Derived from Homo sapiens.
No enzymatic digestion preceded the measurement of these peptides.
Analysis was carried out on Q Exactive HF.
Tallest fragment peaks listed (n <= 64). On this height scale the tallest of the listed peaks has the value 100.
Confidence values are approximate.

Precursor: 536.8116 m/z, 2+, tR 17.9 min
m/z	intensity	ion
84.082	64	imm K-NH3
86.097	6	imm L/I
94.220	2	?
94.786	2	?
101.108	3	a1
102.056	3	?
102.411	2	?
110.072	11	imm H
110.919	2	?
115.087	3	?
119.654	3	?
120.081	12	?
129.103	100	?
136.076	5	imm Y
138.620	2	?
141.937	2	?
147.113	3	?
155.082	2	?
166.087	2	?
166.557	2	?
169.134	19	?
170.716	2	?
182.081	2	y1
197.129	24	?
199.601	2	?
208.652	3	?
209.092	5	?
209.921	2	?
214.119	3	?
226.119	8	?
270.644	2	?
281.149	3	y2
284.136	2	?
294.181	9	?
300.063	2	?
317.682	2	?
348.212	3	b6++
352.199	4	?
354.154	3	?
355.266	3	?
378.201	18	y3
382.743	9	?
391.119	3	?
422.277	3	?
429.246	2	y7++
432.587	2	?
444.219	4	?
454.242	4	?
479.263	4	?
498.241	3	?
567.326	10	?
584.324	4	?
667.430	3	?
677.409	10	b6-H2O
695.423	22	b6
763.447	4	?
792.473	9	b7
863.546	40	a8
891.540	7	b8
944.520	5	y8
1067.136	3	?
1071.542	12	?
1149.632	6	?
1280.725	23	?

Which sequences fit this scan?
KSKITHPVY
Chance of being right: 0.99